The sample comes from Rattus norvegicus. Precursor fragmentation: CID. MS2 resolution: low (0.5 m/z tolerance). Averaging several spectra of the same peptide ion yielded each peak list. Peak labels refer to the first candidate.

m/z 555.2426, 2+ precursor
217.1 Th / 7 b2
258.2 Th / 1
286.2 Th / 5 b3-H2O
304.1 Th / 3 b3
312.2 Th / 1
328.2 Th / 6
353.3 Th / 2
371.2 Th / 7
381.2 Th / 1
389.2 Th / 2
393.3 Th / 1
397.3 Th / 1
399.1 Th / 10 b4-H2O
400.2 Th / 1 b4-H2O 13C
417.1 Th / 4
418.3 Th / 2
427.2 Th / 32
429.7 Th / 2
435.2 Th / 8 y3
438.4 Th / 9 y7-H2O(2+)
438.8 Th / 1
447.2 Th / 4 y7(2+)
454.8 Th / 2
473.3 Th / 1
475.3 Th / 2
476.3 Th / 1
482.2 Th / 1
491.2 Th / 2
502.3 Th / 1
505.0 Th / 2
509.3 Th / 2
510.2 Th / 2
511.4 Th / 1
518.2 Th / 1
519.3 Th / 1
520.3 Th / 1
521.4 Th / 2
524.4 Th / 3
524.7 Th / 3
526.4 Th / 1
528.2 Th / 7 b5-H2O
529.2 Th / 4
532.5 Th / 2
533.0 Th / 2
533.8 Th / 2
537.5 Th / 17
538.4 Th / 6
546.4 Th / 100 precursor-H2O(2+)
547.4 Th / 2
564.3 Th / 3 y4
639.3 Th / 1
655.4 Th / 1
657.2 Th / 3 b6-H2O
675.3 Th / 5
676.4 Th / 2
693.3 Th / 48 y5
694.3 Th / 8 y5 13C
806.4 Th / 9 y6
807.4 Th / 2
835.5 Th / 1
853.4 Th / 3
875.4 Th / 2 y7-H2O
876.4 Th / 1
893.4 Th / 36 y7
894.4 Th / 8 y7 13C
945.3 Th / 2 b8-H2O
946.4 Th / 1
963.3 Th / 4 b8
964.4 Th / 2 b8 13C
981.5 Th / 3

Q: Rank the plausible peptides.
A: TDSIEEC[Carbamidomethyl]QK
Est. probability: 0.99

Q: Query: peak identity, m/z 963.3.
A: Assignment for m/z 963.3: b8, i.e. the first 8 residues (TDSIEECQ), charge 1+.

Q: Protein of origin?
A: Plasma kallikrein (Klkb1, P14272), residues 131 to 139.

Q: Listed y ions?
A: y3, y4, y5, y6 and y7.